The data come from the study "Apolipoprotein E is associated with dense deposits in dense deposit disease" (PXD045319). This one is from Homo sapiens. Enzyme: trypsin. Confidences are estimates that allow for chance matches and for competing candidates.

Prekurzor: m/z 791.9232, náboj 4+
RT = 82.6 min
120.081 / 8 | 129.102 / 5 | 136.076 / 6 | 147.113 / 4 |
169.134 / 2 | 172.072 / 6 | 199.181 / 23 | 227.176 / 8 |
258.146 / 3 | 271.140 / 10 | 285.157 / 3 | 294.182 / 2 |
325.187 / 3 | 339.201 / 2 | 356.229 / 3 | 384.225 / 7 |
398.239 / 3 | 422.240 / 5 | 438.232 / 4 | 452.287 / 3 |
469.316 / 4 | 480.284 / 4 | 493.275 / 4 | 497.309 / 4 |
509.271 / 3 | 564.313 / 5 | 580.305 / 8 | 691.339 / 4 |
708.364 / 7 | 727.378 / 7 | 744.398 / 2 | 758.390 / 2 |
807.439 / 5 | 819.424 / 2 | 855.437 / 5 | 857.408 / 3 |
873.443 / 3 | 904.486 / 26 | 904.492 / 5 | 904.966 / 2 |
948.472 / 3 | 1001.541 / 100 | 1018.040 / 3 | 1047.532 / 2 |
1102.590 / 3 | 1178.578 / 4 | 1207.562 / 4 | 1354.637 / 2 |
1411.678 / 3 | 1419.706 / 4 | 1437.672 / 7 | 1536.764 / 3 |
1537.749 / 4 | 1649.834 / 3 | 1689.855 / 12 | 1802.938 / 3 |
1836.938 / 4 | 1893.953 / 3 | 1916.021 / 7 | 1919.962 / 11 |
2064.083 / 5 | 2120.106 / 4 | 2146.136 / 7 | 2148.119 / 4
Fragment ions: {"y1 +K": 147.113, "y3 +YQ": 438.232, "y4 +A": 509.271, "y5 +A": 580.305, "y6 +Q": 708.364, "y7 +V": 807.439, "y8 +P": 904.486, "y9 +P": 1001.541, "y10 +T": 1102.590, "b2 +LL": 227.176, "b4 +GN": 398.239, "b5 +V": 497.309, "b17": 1916.021, "y1-H2O": 129.102, "y2-NH3": 258.146, "y6-NH3": 691.339, "b5-NH3": 480.284, "b19-H2O": 2146.136, "a2": 199.181, "a5": 469.316, "GN internal": 172.072, "GNV internal": 271.140, "LGN internal": 285.157, "PPV internal": 294.182, "PVQ internal": 325.187, "LGNV internal": 384.225, "PPVQ internal": 422.240, "PPVQA internal": 493.275, "PPVQAA internal": 564.313, "imm(F)": 120.081, "imm(Y)": 136.076}
Leading candidate: LLGNVLVC[Carbamidomethyl]VLAHHFGK[Formyl]EFTPPVQAAYQK [80%]; alternatively anything else [20%]
Measured neutral mass: 3163.664 Da